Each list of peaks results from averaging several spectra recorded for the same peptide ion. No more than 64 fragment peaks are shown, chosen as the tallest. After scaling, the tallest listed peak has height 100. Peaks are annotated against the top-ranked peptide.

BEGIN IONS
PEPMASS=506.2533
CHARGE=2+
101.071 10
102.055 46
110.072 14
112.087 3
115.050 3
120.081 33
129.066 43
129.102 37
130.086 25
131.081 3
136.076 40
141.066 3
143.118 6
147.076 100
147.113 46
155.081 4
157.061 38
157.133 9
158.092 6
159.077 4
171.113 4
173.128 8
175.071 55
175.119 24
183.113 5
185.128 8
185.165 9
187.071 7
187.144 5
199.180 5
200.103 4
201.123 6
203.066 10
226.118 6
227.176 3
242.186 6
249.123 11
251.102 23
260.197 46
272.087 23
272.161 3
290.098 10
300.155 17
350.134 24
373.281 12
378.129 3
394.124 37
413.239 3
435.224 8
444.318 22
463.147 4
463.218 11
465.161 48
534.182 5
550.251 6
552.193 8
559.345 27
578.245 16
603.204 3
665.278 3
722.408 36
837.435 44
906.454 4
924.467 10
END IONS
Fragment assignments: y1 +K (147.113), y2 +I (260.197), y3 +I (373.281), y4 +A (444.318), y5 +D (559.345), y6 +Y (722.408), y7 +D (837.435), y8 +S (924.467), b2 +SS (175.071), b3 +D (290.098), y1-18 (129.102), y1-17 (130.086), y2-18 (242.186), y8-18 (906.454), b2-18 (157.061), b3-18 (272.087), a2 (147.076), internal AI-28 (157.133), internal DA-28 (159.077), internal AI (185.128), internal DA (187.071), internal II-28 (199.180), internal SD (203.066), internal II (227.176), internal DAI (300.155), internal YDA (350.134), internal DYD (394.124), internal DAII (413.239), internal YDAI (463.218), internal DYDA (465.161), imm Y (136.076)
ID: SSDYDAIIK
Confidence: 99%
Alternatives: none close
Modifications: none | Chemical formula: C44H70N10O17 | Calculated monoisotopic mass: 1010.4920 Da | Intensity explained: 69% | Backbone bonds with an ion: 8 of 8 | Order not fixed by the main ion series: none

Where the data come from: Biological source: Escherichia coli. The experiment used HCD for fragmentation.